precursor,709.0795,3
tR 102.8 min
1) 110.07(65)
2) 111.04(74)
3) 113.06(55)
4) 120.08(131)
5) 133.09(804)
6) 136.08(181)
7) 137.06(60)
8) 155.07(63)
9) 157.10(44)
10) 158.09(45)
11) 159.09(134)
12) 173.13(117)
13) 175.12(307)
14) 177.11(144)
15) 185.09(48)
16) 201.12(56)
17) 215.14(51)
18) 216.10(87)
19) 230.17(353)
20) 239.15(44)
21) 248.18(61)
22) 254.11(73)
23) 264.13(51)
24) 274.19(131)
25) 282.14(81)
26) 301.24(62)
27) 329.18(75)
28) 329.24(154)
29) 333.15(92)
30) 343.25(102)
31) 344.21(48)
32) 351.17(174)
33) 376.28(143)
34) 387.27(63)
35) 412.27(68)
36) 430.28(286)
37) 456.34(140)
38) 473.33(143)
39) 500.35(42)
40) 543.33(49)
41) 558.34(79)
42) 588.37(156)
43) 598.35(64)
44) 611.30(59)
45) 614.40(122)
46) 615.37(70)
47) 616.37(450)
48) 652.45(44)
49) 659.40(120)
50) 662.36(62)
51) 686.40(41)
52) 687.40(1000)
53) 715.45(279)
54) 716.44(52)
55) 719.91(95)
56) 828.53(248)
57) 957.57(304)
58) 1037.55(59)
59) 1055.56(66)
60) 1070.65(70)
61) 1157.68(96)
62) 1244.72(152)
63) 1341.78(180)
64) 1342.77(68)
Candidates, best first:
* [TMT6plex]-VTWAPPSSIELTNLLVR (secure)
Modified residues: a TMT 6/10/11-plex tag on the N-terminus; Molecular formula: C95[13C]4H162N23[15N]O27; Theoretical neutral mass: 2124.2146 Da; Matched intensity: 65%; Bond coverage: 16 of 16; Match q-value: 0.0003; From protein: Fibronectin (FN1, P07589); Residues: 1377-1393; Taxon: Bos taurus; Neutral mass: 2124.217 Da; Order taken from the database: none
Peak assignments: [(157.10, "internal-PS-CO"), (158.09, "y1-NH3"), (159.09, "imm W"), (173.13, "internal-SI-CO"), (175.12, "y1"), (185.09, "internal-PS"), (201.12, "internal-SI"), (215.14, "internal-LT"), (216.10, "internal-TN"), (230.17, "tag ion"), (264.13, "internal-PPS-H2O"), (274.19, "y2"), (282.14, "internal-PPS"), (301.24, "a1"), (329.18, "internal-LTN"), (329.24, "b1"), (387.27, "y3"), (412.27, "b2-H2O"), (430.28, "b2"), (500.35, "y4"), (588.37, "a3"), (598.35, "b3-H2O"), (611.30, "internal-PPSSIE"), (614.40, "y5"), (616.37, "b3"), (659.40, "a4"), (687.40, "b4"), (715.45, "y6"), (719.91, "y13++"), (828.53, "y7"), (957.57, "y8"), (1037.55, "b8-H2O"), (1055.56, "b8"), (1070.65, "y9"), (1157.68, "y10"), (1244.72, "y11"), (1341.78, "y12")]

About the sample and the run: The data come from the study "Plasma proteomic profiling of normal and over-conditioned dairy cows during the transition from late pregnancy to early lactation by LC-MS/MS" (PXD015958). This sample is of Bos taurus origin. Sample details: strain: Holstein; material: blood plasma. Protein digestion was performed with trypsin. Instrument = Q Exactive Plus.